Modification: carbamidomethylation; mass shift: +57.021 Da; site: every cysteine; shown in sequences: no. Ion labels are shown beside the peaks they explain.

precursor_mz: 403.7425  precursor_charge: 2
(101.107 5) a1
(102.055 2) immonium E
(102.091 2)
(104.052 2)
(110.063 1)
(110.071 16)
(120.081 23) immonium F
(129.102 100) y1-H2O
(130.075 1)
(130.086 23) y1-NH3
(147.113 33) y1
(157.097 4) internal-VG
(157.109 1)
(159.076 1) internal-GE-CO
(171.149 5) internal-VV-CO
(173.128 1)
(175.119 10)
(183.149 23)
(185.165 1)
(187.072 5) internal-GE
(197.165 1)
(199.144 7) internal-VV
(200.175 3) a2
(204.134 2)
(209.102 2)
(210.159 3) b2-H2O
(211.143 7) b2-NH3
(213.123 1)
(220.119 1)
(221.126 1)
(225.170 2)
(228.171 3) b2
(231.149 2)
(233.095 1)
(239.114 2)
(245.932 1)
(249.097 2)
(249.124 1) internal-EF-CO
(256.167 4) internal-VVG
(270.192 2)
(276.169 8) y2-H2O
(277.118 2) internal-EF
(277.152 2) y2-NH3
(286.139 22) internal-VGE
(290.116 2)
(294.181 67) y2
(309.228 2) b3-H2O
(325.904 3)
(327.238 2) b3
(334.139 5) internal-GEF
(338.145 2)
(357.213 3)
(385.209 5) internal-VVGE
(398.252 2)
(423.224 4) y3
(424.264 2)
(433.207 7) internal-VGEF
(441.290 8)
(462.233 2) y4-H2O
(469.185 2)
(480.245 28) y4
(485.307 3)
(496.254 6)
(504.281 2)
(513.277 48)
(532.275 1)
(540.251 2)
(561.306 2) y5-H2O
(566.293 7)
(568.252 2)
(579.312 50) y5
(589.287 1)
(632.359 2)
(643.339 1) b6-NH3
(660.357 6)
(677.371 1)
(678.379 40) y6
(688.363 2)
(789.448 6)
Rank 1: KVVGEFK, 99%
Modified residues: none; Precursor mass error: +0.8 ppm; Bond coverage: 6 of 6; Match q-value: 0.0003; Order taken from the database: none

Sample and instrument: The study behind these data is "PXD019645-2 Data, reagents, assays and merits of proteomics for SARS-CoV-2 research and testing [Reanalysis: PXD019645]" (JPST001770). Protein cleavage by trypsin. Instrument = Orbitrap Fusion Lumos.